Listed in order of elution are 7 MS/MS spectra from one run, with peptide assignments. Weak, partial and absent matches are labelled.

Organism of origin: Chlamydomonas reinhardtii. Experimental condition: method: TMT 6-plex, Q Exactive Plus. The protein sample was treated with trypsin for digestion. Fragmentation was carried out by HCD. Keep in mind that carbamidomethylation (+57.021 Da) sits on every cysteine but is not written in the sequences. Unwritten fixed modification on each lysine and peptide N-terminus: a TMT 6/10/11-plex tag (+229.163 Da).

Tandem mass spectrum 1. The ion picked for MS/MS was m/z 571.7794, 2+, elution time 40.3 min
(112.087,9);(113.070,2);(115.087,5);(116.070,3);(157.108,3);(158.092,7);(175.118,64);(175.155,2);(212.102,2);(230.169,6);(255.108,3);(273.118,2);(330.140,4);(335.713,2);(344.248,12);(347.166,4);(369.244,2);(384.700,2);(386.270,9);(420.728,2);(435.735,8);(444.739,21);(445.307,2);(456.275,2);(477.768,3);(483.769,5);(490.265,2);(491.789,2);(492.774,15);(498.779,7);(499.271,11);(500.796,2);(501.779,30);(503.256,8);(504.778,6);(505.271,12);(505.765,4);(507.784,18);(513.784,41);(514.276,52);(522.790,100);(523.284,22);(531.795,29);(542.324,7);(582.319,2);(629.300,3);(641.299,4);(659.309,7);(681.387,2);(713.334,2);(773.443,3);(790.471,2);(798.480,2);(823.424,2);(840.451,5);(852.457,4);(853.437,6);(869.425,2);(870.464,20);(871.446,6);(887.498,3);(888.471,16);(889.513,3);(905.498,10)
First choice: RSS(+79.97)GVGDR
Confidence in the match: strong, 85%
Alternative assignments: RS(+79.97)SGVGDR [very weak, 10%]
Cleavages seen: 4 of 7 | Precursor neutral mass: 1141.544 Da
Annotation (best match): imm. R-NH3 (112.09); y1-H2O (157.11); y1-NH3 (158.09); y1 (175.12); tag ion (230.17); y2-NH3 (273.12); y3-NH3 (330.14); y3 (347.17); b1 (386.27); b7-H3PO4++ (435.74); a2 (445.31); b2-NH3 (456.28); y5 (503.26); p-H3PO4++ (522.79); b3-H3PO4 (542.32); y7-H3PO4 (659.31); b7-H3PO4 (870.46)

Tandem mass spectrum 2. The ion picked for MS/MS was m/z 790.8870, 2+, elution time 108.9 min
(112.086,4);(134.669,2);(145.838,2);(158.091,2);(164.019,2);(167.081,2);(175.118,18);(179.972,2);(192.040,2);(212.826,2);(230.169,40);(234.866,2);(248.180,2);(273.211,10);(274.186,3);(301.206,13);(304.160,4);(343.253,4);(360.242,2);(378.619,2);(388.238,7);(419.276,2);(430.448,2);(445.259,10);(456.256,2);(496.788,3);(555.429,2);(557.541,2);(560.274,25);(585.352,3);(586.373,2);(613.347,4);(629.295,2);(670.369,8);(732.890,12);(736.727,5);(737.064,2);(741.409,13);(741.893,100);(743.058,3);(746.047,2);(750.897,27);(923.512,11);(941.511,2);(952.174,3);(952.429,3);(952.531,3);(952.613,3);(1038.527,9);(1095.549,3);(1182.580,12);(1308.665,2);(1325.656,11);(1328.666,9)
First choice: ASGPAGAIS(+79.97)PSGGSR
Confidence in the match: strong, 95%
Alternative assignments: nothing close
Cleavages seen: 8 of 14 | Source protein: Uncharacterized protein (CHLRE_07g325717v5, A0A2K3DJD9) | Precursor neutral mass: 1579.759 Da
Annotation: imm. R-NH3 (112.09); y1-NH3 (158.09); y1 (175.12); tag ion (230.17); a1 (273.21); b1 (301.21); a2 (360.24); b2 (388.24); b3 (445.26); y6 (560.27); a5 (585.35); b5 (613.35); y7-H3PO4 (629.30); b6 (670.37); b7 (741.41); p-H3PO4++ (741.89); b9-H3PO4 (923.51); y12-H3PO4 (1038.53); y13-H3PO4 (1095.55); y14-H3PO4 (1182.58); b14-H3PO4 (1308.67)

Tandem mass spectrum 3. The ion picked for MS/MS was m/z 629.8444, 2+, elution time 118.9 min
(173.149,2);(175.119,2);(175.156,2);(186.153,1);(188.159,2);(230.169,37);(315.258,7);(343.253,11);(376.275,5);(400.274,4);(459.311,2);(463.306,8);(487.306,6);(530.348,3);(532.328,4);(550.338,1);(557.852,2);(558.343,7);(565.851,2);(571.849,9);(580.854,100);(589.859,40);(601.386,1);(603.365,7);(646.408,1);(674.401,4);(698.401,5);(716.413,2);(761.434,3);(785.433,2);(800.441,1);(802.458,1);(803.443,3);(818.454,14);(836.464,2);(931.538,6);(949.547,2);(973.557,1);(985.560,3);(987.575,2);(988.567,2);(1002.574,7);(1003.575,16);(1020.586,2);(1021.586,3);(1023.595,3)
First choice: LGSAAS(+79.97)SK
Confidence in the match: strong, 90%
Alternative assignments: LGSAASS(+79.97)K [very weak, 10%]
Cleavages seen: 6 of 7 | Source protein: Uncharacterized protein (CHLRE_06g305251v5, A0A2K3DR91) | Precursor neutral mass: 1257.674 Da
Annotation (best match): tag ion (230.17); a1 (315.26); b1 (343.25); y1 (376.28); b2 (400.27); a3 (459.31); y2 (463.31); b3 (487.31); a4 (530.35); y3-H3PO4 (532.33); b4 (558.34); p-H3PO4++ (580.85); y4-H3PO4 (603.37); y5-H3PO4 (674.40); b6-H3PO4 (698.40); y6-H3PO4 (761.43); b7-H3PO4 (785.43); y7-H3PO4 (818.45)

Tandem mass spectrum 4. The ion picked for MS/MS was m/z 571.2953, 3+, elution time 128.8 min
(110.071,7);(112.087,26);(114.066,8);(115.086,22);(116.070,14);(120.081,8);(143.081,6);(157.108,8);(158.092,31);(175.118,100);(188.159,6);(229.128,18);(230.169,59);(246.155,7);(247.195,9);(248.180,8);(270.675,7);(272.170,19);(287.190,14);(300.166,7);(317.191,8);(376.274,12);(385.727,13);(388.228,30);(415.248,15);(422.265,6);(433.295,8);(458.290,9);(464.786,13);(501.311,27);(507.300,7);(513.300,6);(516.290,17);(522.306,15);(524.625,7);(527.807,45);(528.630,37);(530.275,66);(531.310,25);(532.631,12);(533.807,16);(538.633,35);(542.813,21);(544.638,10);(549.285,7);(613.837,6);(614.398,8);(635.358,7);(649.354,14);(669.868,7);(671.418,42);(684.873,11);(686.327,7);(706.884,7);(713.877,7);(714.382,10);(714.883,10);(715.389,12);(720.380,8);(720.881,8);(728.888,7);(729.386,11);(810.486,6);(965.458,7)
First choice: GQDSS(+79.97)TRGLLAAAR
Confidence in the match: moderate, 75%
Alternative assignments: GQDS(+79.97)STRGLLAAAR [very weak, 20%]
Source protein: EF-hand domain-containing protein (CHLRE_09g401550v5, A0A2K3DCR9) | Precursor neutral mass: 1710.864 Da
Annotation (best match): imm. R-NH3 (112.09); int(AA-CO) (115.09); int(AA) (143.08); y1-H2O (157.11); y1-NH3 (158.09); y1 (175.12); y2-NH3 (229.13); tag ion (230.17); y2 (246.16); b1 (287.19); y3-NH3 (300.17); y3 (317.19); y4 (388.23); b2 (415.25); y9++ (464.79); y5 (501.31); b3 (530.28); p-H3PO4+++ (538.63); y11-H3PO4++ (542.81); b10-H3PO4++ (613.84); y6 (614.40); b11-H3PO4++ (649.35); y7 (671.42); b12-H3PO4++ (684.87); b5-H3PO4 (686.33); y8-NH3 (810.49)

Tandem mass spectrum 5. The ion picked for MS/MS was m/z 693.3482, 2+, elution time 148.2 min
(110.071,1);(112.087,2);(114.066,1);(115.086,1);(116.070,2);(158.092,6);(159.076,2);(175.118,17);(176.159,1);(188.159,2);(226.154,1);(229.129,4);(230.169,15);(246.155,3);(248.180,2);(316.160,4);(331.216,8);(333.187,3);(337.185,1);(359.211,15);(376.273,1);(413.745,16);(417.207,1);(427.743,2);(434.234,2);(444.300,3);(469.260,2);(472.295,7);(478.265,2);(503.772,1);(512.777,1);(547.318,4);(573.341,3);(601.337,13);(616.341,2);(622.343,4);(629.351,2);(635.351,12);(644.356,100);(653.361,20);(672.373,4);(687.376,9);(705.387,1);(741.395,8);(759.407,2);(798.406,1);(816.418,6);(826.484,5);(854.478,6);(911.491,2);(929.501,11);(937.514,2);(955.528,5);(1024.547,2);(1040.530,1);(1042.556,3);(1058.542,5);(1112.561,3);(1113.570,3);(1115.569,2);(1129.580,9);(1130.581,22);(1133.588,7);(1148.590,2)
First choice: ELEAS(+79.97)LTSAR
Confidence in the match: very strong, 99%
Alternative assignments: nothing close
Cleavages seen: 9 of 9 | Source protein: Tektin (CHLREDRAFT_24358, A8J8F6) | Precursor neutral mass: 1384.682 Da
Annotation: imm. R-NH3 (112.09); y1-NH3 (158.09); int(SA) (159.08); y1 (175.12); y2-NH3 (229.13); tag ion (230.17); y2 (246.16); y3-NH3 (316.16); a1 (331.22); y3 (333.19); b1 (359.21); y4-NH3 (417.21); y4 (434.23); a2 (444.30); b2 (472.30); y5 (547.32); a3 (573.34); b3 (601.34); y6-H3PO4 (616.34); p-H3PO4++ (644.36); b4 (672.37); y7-H3PO4 (687.38); b5-H3PO4 (741.40); y8-H3PO4 (816.42); b6-H3PO4 (854.48); y9-H3PO4 (929.50); b7-H3PO4 (955.53); b8-H3PO4 (1042.56)

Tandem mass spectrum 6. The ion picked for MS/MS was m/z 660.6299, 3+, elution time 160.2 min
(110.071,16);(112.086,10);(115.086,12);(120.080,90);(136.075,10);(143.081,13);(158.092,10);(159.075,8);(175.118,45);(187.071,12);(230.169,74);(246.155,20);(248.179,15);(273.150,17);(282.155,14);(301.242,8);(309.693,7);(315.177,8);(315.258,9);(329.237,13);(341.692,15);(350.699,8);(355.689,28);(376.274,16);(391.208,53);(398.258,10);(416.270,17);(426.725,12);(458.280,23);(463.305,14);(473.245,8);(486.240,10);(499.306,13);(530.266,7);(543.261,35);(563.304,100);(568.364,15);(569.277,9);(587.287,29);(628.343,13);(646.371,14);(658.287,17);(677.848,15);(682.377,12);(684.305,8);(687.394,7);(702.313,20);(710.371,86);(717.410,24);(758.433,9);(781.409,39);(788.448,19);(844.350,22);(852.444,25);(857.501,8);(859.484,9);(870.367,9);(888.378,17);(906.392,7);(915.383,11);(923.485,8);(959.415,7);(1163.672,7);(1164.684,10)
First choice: VSM(+15.99)FAAAAGEDGGGTS(+79.97)AR
Confidence in the match: weak, 60%
Alternative assignments: VSM(+15.99)FAAAAGEDGGGT(+79.97)SAR [weak, 40%]
Source protein: Uncharacterized protein (CHLRE_01g019900v5, A0A2K3E5Z8) | Precursor neutral mass: 1978.868 Da
Annotation (best match): imm. R-NH3 (112.09); int(AA-CO) (115.09); imm. F (120.08); int(AA) (143.08); y1-NH3 (158.09); int(GT) (159.08); y1 (175.12); int(GE) (187.07); tag ion (230.17); y2 (246.16); a1 (301.24); y3-H3PO4 (315.18); b1 (329.24); b2-H2O (398.26); b2 (416.27); y5-H3PO4 (473.25); b3-CH4SO (499.31); y6-H3PO4 (530.27); b3 (563.30); y7-H3PO4 (587.29); b4-CH4SO (646.37); a4 (682.38); y8-H3PO4 (702.31); b4 (710.37); b5-CH4SO (717.41); b5 (781.41); b6-CH4SO (788.45); b6 (852.44); b7-CH4SO (859.48); y10-H3PO4 (888.38); b7 (923.49); y11-H3PO4 (959.42)

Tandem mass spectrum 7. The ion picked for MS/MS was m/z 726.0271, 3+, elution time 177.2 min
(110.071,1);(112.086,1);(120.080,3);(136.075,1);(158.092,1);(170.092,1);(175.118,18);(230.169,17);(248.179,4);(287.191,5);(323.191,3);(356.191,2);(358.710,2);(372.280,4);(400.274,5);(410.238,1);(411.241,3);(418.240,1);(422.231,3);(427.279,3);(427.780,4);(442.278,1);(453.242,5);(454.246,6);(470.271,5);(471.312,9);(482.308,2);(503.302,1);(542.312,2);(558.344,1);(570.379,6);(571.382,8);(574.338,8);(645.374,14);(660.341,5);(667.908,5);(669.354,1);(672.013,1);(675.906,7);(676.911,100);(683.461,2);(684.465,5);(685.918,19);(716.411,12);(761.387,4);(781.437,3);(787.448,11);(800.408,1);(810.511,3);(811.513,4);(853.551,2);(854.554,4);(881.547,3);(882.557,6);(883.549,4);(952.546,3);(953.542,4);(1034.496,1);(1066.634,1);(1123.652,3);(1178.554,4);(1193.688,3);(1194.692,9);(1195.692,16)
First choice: ATTAAAALGSGS(+79.97)FTGNASGVR
Confidence in the match: weak, 60%
Alternative assignments: ATTAAAALGS(+79.97)GSFTGNASGVR [very weak, 35%]
Source protein: Uncharacterized protein (CHLRE_16g656350v5, A0A2K3CT82) | Precursor neutral mass: 2175.059 Da
Annotation (best match): imm. R-NH3 (112.09); imm. F (120.08); y1-NH3 (158.09); y1 (175.12); tag ion (230.17); y4 (418.24); b3 (503.30); b4 (574.34); b5 (645.37); y7 (660.34); b6 (716.41); y8 (761.39); b7 (787.45); y11-H3PO4 (1034.50); y13-H3PO4 (1178.55)